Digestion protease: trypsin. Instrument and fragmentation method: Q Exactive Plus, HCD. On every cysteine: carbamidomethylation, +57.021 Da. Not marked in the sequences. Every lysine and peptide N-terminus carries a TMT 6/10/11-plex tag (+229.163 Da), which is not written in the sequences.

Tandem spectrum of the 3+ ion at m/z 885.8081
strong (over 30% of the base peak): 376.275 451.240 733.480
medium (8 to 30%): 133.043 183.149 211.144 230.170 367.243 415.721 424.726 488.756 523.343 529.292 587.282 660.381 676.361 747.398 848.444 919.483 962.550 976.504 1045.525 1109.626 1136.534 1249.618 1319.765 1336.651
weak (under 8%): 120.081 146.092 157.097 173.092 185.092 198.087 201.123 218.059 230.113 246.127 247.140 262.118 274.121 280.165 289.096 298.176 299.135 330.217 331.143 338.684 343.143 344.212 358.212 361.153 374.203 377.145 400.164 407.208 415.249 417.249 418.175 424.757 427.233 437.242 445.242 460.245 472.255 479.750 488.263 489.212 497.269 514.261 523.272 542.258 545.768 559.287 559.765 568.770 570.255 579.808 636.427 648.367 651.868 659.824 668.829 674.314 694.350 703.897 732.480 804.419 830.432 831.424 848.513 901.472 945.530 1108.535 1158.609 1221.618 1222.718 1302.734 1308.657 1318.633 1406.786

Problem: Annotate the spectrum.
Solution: y4 = 733.480, y1 = 376.275, y2 = 523.343, int PL = 211.144, int PL-CO = 183.149, b5 = 747.398, int PLFND = 587.282, y9 = 1319.765, y6 = 962.550, b11 = 1336.651, b6 = 848.444, b7 = 919.483, b8 = 976.504, y9++ = 660.381, b4 = 676.361, b9 = 1136.534, imm C(cam) = 133.043, y4++ = 367.243, y7 = 1109.626, b3 = 529.292, whole tag = 230.170, b10 = 1249.618, y5 = 848.513, imm F = 120.081, y3 = 636.427, int PLF = 358.212, int LSP = 298.176, int GC = 218.059, int LS = 201.123, int FND = 377.145, y10 = 1406.786, int PLFN = 472.255, int CLS = 361.153, b11-H2O = 1318.633, b6-H2O = 830.432, b7-H2O = 901.472, int SP = 185.092, int CLS-H2O = 343.143, int GCLS = 418.175, b2 = 415.249, int AGC = 289.096, a9 = 1108.535, a4 = 648.367, int LSP-H2O = 280.165, b1 = 344.212, int AT = 173.092, int NF = 262.118, int TAG = 230.113, y10++ = 703.897, y9-NH3 = 1302.734, a11 = 1308.657, int CL = 274.121, int SPLF = 445.242, b6-NH3 = 831.424, int SP-CO = 157.097, int GCL = 331.143, int CL-CO = 246.127, y9-NH3++ = 651.868, a10 = 1221.618, y6-NH3 = 945.530, y5++ = 424.757

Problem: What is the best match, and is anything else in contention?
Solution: {"NANFATAGCLSPLFNDPLFK": 0.99}

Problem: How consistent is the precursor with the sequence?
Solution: Theory gives m/z 885.8050; the error is then +3.5 ppm.